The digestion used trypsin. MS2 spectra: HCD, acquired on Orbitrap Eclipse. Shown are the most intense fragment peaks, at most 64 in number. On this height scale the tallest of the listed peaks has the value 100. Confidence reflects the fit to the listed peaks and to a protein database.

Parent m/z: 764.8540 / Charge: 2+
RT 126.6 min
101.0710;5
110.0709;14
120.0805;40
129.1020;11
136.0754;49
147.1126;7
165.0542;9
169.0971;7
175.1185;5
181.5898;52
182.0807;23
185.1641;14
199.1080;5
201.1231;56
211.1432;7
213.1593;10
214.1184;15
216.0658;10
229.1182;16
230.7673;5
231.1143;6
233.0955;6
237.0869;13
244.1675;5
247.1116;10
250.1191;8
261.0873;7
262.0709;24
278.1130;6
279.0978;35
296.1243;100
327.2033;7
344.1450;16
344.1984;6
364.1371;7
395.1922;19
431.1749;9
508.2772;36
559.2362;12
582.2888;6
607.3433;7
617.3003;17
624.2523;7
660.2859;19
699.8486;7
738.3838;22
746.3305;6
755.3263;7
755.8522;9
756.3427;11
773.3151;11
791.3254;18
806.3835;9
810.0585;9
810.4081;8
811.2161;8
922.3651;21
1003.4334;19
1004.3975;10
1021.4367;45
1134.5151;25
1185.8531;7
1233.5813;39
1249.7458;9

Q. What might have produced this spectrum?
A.
#1 DLDSQTMMVLVNY 99%

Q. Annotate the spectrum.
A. 101.0710 (imm. Q) | 136.0754 (imm. Y) | 182.0807 (y1) | 185.1641 (internal-VL-CO) | 201.1231 (a2) | 213.1593 (internal-VL) | 214.1184 (internal-VN) | 229.1182 (b2) | 231.1143 (internal-MV) | 233.0955 (internal-TM) | 278.1130 (y2-H2O) | 279.0978 (y2-NH3) | 296.1243 (y2) | 327.2033 (internal-LVN) | 344.1450 (b3) | 344.1984 (internal-MVL) | 364.1371 (internal-TMM) | 395.1922 (y3) | 431.1749 (b4) | 508.2772 (y4) | 559.2362 (b5) | 607.3433 (y5) | 660.2859 (b6) | 738.3838 (y6) | 755.8522 (parent-H2O^2) | 756.3427 (parent-NH3^2) | 773.3151 (b7-H2O) | 791.3254 (b7) | 922.3651 (b8) | 1003.4334 (b9-H2O) | 1004.3975 (b9-NH3) | 1021.4367 (b9) | 1134.5151 (b10) | 1233.5813 (b11)

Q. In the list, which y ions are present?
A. y1, y2, y3, y4, y5 and y6.

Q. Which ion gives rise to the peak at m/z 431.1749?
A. m/z 431.1749 = b4; the first 4 residues (DLDS), charge 1+.